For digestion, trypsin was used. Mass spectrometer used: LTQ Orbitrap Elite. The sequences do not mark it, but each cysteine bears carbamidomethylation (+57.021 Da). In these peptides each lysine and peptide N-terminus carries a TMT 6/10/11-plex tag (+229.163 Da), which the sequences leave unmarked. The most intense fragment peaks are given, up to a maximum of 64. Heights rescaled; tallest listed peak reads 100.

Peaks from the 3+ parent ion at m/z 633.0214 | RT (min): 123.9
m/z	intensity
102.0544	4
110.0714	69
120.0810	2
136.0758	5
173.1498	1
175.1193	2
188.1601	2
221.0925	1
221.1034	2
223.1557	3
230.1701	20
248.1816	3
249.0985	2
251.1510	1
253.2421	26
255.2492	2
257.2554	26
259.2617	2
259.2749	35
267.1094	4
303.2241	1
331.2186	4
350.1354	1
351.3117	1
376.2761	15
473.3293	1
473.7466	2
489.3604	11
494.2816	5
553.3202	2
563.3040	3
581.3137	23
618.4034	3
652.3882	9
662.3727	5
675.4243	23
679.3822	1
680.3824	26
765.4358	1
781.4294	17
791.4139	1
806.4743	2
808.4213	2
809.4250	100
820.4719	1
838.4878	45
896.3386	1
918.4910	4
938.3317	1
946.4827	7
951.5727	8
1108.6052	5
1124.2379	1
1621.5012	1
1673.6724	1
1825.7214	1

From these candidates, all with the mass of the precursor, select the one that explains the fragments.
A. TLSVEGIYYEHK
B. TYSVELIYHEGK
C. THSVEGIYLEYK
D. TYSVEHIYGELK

D. Ion matches (b and y): 2 for A, 6 for B, 2 for C and 13 for D.

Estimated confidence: 99%
Peak identities: imm E at 102.05; imm H at 110.07; imm Y at 136.08; internal YG at 221.09; internal HI-CO at 223.16; tag ion at 230.17; internal EH-H2O at 249.10; internal HI at 251.15; internal EH at 267.11; a1 at 303.22; b1 at 331.22; internal YGE at 350.14; y1 at 376.28; b6++ at 473.75; y2 at 489.36; b2 at 494.28; a3 at 553.32; b3-H2O at 563.30; b3 at 581.31; y3 at 618.40; a4 at 652.39; b4-H2O at 662.37; y4 at 675.42; b4 at 680.38; a5 at 781.43; b5-H2O at 791.41; b5 at 809.43; y5-H2O at 820.47; y5 at 838.49; a6 at 918.49; b6 at 946.48; y6 at 951.57